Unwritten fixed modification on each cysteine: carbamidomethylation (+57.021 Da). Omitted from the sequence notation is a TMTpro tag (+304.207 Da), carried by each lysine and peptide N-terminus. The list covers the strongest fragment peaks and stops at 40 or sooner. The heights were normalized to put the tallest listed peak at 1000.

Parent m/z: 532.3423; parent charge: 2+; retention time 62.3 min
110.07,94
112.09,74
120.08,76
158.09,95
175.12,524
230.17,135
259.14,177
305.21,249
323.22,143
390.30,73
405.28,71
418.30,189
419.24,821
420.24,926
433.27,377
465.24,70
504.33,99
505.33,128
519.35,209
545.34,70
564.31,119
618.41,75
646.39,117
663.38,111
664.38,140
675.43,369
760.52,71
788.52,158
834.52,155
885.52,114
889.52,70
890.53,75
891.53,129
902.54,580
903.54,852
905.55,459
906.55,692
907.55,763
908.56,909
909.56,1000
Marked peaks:
175.12 y1+ +R
545.34 y5+
646.39 y6+ +T
418.30 b1+ +L
519.35 b2+ +T
618.41 b3+ +V
675.43 b4+ +G
788.52 b5+ +L
158.09 y1-NH3+
259.14 y2-NH3+
390.30 a1+
760.52 a5+
112.09 Imm-R-NH3
305.21 intact tag
Ranking:
  LTVGLTR [very strong]
Elemental formula: C41[13C]7H87N11[15N]2O13; Explained intensity: 21%; Backbone bonds with an ion: 6 of 6; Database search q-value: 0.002; Protein match: Fibronectin (FN1, P02751)

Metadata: The sample analysed here came from Homo sapiens. The proteins were cleaved with trypsin. Which instrument and fragmentation? Orbitrap Exploris 480 and HCD.